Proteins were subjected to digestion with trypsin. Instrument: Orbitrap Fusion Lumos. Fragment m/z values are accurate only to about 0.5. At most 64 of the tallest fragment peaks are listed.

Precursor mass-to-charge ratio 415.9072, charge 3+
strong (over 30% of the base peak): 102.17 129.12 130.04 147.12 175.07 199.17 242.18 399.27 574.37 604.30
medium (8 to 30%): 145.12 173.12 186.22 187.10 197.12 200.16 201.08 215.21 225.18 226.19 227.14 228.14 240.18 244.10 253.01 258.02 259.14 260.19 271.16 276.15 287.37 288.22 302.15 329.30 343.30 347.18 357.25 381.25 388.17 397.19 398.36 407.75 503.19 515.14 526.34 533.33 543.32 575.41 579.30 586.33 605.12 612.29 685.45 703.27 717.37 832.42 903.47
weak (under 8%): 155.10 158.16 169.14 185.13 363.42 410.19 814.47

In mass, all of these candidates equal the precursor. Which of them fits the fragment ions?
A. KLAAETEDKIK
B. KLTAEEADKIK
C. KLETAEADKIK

Option B.

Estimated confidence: near certain
Labelled peaks: y(1)-H2O+ at 129.12, y(1)+ at 147.12, b(2)-NH3+ at 225.18, b(2)+ at 242.18, y(2)+ at 260.19, y(8)+++ at 302.15, b(3)+ or y(6)-H2O++ at 343.30, b(7)-H2O++ at 363.42, y(3)+ at 388.17, b(4)-NH3+ at 397.19, precursor-H2O+++ at 410.19, y(4)+ or y(9)++ at 503.19, b(5)+ at 543.32, y(5)+ at 574.37, y(5)+ isotope at 575.41, y(7)-H2O+ at 814.47, y(7)+ at 832.42, y(8)+ at 903.47